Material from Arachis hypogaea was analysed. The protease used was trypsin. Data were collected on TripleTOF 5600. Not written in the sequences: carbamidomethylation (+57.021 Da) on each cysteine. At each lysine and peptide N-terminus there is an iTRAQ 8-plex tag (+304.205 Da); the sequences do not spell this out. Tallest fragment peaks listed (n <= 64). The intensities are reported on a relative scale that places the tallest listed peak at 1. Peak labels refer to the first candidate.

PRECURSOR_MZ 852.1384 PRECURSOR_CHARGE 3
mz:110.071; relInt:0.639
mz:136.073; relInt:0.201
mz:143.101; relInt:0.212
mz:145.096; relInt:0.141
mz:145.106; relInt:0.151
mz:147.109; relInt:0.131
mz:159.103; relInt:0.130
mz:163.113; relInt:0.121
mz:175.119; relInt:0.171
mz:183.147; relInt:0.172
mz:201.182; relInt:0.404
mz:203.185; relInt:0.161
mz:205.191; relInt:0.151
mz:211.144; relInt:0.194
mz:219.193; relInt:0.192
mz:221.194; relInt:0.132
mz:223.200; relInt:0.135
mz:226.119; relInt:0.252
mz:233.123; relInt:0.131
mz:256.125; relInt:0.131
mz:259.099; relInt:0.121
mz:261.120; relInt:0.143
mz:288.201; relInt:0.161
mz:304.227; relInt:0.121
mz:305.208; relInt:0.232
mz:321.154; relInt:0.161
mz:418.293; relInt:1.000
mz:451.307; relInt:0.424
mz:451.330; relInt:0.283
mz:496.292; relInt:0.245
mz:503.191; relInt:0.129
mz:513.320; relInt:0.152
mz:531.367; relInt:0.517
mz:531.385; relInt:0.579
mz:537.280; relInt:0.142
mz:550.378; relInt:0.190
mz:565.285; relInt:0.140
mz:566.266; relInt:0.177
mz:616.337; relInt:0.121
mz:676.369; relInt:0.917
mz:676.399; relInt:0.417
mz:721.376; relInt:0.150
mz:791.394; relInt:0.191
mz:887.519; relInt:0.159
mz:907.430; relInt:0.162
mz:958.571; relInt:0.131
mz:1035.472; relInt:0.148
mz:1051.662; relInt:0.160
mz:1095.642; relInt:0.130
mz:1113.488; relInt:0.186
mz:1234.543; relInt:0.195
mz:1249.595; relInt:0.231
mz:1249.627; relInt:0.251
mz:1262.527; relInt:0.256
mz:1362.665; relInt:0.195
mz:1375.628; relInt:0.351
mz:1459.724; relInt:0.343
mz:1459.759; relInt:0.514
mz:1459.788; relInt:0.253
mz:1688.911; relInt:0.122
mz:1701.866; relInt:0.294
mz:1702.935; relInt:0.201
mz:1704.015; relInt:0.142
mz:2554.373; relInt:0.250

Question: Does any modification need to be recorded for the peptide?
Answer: No, there is none to report.

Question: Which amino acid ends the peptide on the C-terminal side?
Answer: R, that is, arginine.

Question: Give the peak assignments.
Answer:
mz,ion
175.119,y1
288.201,y2
513.320,y4
676.369,y5
791.394,y6
1035.472,y8
1249.595,y10
1362.665,y11
1459.759,y12
418.293,b1
531.385,b2
958.571,b7
1095.642,b8
496.292,y4-NH3
721.376,y12-H2O++
2554.373,p
256.125,int PGT
110.071,imm H
136.073,imm Y
305.208,cleaved tag

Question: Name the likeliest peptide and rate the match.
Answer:
#1 LIPGTTAHPLLTEDDYPQIR (very strong, 99%)

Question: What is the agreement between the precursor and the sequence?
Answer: The theoretical value, m/z 852.1321, yields a relative error of +7.4 ppm.